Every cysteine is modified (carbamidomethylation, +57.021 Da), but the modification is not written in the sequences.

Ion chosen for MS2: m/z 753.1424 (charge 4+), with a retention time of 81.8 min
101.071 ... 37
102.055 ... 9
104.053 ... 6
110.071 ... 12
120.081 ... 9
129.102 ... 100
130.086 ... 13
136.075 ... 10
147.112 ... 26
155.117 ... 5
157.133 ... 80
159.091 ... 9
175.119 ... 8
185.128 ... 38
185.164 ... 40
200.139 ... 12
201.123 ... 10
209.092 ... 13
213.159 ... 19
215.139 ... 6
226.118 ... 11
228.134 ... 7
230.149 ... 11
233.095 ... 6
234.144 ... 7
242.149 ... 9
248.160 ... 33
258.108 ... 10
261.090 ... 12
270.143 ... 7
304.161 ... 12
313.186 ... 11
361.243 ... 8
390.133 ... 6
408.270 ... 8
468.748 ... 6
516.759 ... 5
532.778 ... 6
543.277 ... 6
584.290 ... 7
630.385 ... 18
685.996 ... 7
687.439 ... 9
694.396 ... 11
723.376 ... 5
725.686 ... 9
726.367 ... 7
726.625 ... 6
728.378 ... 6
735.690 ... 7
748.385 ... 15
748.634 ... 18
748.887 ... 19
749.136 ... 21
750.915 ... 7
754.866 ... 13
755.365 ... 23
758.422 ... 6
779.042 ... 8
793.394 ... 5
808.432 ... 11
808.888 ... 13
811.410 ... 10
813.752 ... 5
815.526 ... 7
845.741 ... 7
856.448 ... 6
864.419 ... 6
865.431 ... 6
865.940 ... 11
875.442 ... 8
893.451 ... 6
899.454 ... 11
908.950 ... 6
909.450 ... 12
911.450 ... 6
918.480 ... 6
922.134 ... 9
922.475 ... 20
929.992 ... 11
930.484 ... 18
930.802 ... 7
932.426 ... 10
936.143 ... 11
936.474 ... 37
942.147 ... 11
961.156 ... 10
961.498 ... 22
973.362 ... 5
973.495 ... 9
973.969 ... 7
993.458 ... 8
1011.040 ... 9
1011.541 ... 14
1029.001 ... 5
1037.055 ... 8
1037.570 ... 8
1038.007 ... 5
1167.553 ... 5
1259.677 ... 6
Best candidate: KALQETHQQTLDDLQAEEDKVNILTK isolated at M+1 (prob. 0.90)
PTMs: none
Formula: C128H214N36O47
Bonds covered: 17 of 25
Source protein: Myosin-8 (MYH8, P13535)
Residues: 1000-1025
Taxon: Homo sapiens
Fragment matches: y1 (147.112) | y2 (248.160) | y3 (361.243) | y6 (687.439) | y7 (815.526) | y7++ (408.270) | y11 (1259.677) | y13++ (750.915) | y15++ (865.940) | y16++ (922.475) | y18++ (1037.055) | y21+++ (813.752) | y23+++ (899.454) | b2 (200.139) | b7 (808.432) | b7+++ (270.143) | b8 (936.474) | b8++ (468.748) | b9++ (532.778) | b13++ (754.866) | b14++ (811.410) | b15++ (875.442) | b22+++ (845.741) | y1-H2O (129.102) | y1-NH3 (130.086) | y2-H2O (230.149) | b8-H2O (918.480) | p-H2O++++ (748.385) | p-NH3++++ (748.634) | int(ALQ) (313.186) | imm(Q) (101.071) | imm(E) (102.055) | imm(H) (110.071) | p-NH3++++ 13C (748.887) | p-NH3++++ 13C2 (749.136) | b13++ 13C (755.365)

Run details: Biological source: Homo sapiens. Experimental condition: method: strong cation exchange fractionation; extract: strong cation exchange peptide fraction; fraction: SCX fraction 5. Protein cleavage by trypsin. The fragmentation method was HCD.